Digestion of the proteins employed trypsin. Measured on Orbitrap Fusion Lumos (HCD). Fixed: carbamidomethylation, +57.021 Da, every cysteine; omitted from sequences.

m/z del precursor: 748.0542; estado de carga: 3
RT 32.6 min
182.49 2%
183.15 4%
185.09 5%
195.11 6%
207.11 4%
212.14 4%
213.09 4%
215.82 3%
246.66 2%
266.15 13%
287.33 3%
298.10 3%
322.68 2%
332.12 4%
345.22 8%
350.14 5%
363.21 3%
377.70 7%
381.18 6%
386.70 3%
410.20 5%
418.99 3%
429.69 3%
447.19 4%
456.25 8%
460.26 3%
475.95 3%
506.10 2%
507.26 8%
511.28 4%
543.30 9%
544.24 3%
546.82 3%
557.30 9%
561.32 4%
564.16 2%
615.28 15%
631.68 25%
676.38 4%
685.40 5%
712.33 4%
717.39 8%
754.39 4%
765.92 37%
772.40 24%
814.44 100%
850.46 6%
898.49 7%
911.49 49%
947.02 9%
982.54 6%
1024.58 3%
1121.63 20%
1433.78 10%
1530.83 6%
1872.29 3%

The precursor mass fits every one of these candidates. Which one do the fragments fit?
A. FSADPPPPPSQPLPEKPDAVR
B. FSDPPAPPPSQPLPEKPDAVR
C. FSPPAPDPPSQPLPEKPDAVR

B, i.e. FSDPPAPPPSQPLPEKPDAVR.

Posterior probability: 0.99
Marked peaks:
- internal PS, 185.09
- internal PP, 195.11
- a2, 207.11
- internal DP, 213.09
- internal PPA, 266.15
- b3-H2O, 332.12
- y3, 345.22
- b3, 350.14
- internal PPAP, 363.21
- internal DPPA, 381.18
- internal PPSQ, 410.20
- b4, 447.19
- y8²⁺, 456.25
- y4, 460.26
- internal PPPSQ, 507.26
- b5, 544.24
- y5, 557.30
- y10²⁺, 561.32
- b6, 615.28
- y18³⁺, 631.68
- y6, 685.40
- b7, 712.33
- y13²⁺, 717.39
- y14²⁺, 765.92
- y7, 814.44
- y17²⁺, 898.49
- y8, 911.49
- y18²⁺, 947.02
- y9, 1024.58
- y10, 1121.63
- y13, 1433.78
- y14, 1530.83